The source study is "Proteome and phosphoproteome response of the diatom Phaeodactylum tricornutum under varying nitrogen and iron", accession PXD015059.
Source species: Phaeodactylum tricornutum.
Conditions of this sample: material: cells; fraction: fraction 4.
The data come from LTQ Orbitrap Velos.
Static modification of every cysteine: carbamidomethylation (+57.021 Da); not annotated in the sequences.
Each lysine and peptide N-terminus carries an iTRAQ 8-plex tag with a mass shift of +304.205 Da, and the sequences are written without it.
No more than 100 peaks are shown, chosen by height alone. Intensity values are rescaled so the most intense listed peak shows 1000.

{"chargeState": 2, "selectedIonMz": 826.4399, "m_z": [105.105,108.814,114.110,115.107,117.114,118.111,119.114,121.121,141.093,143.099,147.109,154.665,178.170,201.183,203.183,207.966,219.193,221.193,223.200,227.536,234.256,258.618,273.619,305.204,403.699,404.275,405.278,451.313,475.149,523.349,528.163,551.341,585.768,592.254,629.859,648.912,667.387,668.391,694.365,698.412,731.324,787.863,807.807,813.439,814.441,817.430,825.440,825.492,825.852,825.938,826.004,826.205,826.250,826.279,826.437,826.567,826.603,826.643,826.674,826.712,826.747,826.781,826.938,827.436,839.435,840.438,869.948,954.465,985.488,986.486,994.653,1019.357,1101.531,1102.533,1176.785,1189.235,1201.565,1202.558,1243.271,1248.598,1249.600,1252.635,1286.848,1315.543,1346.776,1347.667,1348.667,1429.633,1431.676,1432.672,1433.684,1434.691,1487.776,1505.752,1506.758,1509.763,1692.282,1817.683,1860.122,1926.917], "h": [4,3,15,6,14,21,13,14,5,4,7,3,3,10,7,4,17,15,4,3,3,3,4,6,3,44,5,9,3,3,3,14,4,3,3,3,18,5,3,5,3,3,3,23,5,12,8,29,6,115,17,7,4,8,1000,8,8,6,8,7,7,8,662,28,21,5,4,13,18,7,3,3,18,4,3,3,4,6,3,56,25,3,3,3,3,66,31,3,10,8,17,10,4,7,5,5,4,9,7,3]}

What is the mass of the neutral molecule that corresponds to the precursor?
1650.865 Da [(m/z − 1.00728) × 2].

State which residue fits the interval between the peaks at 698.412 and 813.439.
Observed difference: 115.027. Matching residue: aspartate (D). Residue mass: 115.027.

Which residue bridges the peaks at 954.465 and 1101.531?
The difference is 147.066, which corresponds to phenylalanine (F), residue mass 147.068.

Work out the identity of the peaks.
826.437 prec(2+), 1248.598 y8, 404.275 b1, 1249.600 y8 isotope, 813.439 b4, 839.435 y5, 118.111 reporter, 985.488 b6, 1101.531 y7, 667.387 y3, 114.110 reporter, 117.114 reporter, 121.121 reporter, 551.341 b2, 119.114 reporter, 954.465 y6, 817.430 prec-18(2+), 451.313 y1, 986.486 b6 isotope, 115.107 reporter, 1202.558 b8 isotope, 405.278 b1 isotope, 840.438 y5 isotope, 698.412 b3, 814.441 b4 isotope, 668.391 y3 isotope, 1201.565 b8, 1102.533 y7 isotope, 523.349 a2

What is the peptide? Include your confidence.
VFFDGDSEK - 99%

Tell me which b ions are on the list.
b1, b2, b3, b4, b6 and b8.

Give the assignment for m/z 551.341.
The peak at m/z 551.341 is b2: the first 2 residues (VF), charge 1+.

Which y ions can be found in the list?
y1, y3, y5, y6, y7 and y8.

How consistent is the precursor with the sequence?
Using the theoretical m/z of 826.4430, one obtains an error of -3.8 ppm.